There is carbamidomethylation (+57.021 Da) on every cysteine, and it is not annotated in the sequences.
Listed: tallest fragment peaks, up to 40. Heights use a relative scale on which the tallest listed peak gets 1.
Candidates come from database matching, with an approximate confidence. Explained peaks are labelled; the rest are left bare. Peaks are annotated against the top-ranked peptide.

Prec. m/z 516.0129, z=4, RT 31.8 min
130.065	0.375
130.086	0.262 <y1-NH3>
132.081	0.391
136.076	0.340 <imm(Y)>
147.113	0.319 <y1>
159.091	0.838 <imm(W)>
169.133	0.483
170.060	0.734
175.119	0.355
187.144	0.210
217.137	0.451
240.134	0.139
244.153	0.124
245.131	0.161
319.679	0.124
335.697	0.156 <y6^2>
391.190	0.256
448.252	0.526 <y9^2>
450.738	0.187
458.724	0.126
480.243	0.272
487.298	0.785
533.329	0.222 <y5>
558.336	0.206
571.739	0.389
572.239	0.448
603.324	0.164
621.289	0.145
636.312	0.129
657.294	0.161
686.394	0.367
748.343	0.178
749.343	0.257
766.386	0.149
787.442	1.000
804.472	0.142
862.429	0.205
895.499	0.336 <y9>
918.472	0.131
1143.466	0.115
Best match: WSTLEEKEYPGAHTATIK
ID confidence: 60%
Precursor neutral mass: 2060.022 Da

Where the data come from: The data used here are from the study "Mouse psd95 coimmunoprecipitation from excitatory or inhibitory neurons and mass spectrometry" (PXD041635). organism=Mus musculus. Conditions of this sample: genotype: PSD95-GFP knock-in, Cre in CaMKII excitatory neurons; neuron type: excitatory; extract: GFP nanobody pull-down of PSD95 complexes. The peptides come from proteins digested with trypsin. The fragmentation method was HCD, and the measurements were made on LTQ.